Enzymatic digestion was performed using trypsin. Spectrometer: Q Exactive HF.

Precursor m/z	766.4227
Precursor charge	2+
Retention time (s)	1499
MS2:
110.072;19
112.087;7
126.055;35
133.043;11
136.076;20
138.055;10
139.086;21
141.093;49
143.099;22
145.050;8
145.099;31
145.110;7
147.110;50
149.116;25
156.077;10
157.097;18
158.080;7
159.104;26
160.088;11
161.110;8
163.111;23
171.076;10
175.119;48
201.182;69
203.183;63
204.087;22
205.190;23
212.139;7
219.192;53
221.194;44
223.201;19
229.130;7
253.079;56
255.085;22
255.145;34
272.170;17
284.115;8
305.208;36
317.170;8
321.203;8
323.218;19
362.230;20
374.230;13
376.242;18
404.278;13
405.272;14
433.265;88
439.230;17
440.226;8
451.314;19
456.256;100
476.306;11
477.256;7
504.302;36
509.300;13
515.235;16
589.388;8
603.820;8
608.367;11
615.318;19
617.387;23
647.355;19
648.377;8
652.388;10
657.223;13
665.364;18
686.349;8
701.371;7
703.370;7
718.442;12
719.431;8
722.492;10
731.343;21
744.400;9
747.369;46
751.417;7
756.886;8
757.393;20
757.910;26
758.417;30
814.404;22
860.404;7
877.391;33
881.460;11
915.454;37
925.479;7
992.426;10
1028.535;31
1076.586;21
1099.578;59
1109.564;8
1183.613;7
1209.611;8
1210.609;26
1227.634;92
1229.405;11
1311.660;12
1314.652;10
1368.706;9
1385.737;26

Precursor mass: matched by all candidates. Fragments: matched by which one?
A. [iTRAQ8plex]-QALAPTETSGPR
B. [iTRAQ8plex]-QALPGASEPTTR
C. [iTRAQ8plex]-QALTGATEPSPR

C ([iTRAQ8plex]-QALTGATEPSPR). Match counts for b and y ions: 9 for A, 7 for B and 14 for C.

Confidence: high
Ions assigned:
m/z 112.09: imm. R-NH3
m/z 175.12: y1
m/z 255.15: y2-NH3
m/z 272.17: y2
m/z 405.27: a1
m/z 433.27: b1
m/z 439.23: y4-NH3
m/z 456.26: y4
m/z 476.31: a2
m/z 504.30: b2
m/z 589.39: a3
m/z 617.39: b3
m/z 686.35: y6
m/z 718.44: b4
m/z 757.39: y7
m/z 757.91: prec-NH3(2+)
m/z 758.42: prec-NH3(2+) iso1
m/z 814.40: y8
m/z 915.45: y9
m/z 1028.54: y10
m/z 1076.59: b8
m/z 1099.58: y11